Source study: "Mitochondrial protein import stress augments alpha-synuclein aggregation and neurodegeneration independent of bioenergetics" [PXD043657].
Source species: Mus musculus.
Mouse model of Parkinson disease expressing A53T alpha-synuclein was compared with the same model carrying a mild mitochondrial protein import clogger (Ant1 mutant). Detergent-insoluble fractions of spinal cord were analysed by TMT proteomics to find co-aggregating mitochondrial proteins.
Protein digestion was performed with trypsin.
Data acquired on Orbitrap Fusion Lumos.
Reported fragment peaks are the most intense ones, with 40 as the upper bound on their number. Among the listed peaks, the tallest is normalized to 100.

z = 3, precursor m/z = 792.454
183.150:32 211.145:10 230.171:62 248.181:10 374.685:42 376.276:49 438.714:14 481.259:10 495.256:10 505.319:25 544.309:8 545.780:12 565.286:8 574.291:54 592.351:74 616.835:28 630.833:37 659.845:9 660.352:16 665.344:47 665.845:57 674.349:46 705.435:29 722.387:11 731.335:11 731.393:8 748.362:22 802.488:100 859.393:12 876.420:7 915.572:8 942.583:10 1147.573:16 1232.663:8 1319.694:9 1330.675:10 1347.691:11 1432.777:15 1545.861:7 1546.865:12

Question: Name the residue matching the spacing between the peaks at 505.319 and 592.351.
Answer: Gap of 87.032 observed, consistent with residue mass 87.032 for serine (S).

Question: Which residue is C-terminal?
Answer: The residue is lysine (K).

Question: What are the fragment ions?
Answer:
802.488	y5
592.351	y3
230.171	cleaved tag
665.845	b10-H2O++ M+1
574.291	b8++
376.276	y1
665.344	b10-H2O++
674.349	b10++
374.685	b4++
630.833	b9++
183.150	internal LP-CO
705.435	y4
505.319	y2
748.362	b4
1147.573	b8
438.714	b5++
545.780	b7++
859.393	b5-NH3
731.335	b4-NH3
1347.691	b10
1330.675	b10-NH3
495.256	b6++
211.145	internal LP
1319.694	a10
565.286	b8-H2O++
915.572	y6
876.420	b5

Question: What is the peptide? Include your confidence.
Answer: (tmt)-C(cam)RSDQLTGLSLLPLSEK(tmt)
P(correct): 0.99
Lower-ranked matches: -

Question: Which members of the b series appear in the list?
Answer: b4, b5, b6, b7, b8, b9 and b10.

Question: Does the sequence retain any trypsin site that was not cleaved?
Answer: 1, C-terminal to R2.

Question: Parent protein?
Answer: Plectin (Plec, Q9QXS1), residues 3343 to 3359.

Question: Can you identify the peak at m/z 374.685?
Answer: The peak at m/z 374.685 comes from b4++, that is, the first 4 residues (CRSD), charge 2+.